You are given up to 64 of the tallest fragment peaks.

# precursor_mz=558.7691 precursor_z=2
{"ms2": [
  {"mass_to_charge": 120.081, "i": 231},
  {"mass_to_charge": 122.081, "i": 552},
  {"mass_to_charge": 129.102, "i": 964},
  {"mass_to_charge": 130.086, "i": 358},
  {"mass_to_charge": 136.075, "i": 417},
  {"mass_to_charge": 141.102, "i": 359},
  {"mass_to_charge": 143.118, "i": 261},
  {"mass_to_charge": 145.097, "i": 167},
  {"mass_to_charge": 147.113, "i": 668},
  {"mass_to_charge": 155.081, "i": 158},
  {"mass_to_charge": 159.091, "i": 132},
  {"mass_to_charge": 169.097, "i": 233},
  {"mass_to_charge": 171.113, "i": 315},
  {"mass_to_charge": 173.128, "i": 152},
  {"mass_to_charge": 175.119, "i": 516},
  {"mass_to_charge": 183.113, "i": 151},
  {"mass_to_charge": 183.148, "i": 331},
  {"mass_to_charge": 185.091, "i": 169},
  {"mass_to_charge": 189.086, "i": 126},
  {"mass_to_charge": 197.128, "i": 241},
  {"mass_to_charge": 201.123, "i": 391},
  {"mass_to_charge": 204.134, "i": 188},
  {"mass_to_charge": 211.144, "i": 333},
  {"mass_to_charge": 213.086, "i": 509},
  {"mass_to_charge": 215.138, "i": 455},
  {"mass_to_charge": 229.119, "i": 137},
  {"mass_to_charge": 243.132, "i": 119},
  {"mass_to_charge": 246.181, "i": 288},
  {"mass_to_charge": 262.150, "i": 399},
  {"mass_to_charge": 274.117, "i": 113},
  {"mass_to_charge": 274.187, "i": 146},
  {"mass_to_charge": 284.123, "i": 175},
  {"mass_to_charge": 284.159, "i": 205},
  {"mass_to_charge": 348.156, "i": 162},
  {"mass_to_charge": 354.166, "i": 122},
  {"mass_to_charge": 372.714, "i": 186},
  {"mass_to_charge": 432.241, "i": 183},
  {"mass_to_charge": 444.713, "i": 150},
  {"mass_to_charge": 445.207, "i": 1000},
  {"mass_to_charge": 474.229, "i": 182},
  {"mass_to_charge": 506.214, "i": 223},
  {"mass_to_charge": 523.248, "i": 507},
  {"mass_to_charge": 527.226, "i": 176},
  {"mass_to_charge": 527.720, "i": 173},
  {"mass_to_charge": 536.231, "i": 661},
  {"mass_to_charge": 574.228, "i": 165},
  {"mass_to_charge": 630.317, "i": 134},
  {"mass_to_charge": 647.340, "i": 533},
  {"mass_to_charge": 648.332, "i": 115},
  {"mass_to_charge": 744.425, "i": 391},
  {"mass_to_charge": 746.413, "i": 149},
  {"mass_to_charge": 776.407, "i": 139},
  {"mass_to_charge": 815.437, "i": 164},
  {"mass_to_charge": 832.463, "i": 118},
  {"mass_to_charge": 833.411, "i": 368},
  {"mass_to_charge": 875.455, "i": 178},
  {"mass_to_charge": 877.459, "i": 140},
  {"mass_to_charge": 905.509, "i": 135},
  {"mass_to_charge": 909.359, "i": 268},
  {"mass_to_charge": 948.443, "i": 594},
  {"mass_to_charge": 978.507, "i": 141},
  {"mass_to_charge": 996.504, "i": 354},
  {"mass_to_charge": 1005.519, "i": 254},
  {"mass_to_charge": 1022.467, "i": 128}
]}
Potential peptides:
#1 APDWSQGEVK, 99%
Modified residues: none
Chemical formula: C49H73N13O17
Theoretical neutral mass: 1115.5247 Da
Precursor mass error: -1.0 ppm
Explained intensity: 30%
Backbone bonds with an ion: 7 of 9
Protein match: NADH-cytochrome b5 reductase-like protein (CBR2, P83291)
Residues: 303-312
Labelled peaks: 129.102 (y1-H2O), 147.113 (y1), 948.443 (y8), 647.340 (y6), 523.248 (y9++), 833.411 (y7), 141.102 (a2), 130.086 (y1-NH3), 246.181 (y2), 169.097 (b2), 432.241 (y4), 284.123 (b3), 630.317 (y6-NH3), 159.091 (Imm-W)

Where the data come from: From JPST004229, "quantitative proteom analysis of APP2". The sample analysed here came from Arabidopsis thaliana. The digesting enzyme was trypsin. Instrument and fragmentation method: Orbitrap Exploris 480, HCD.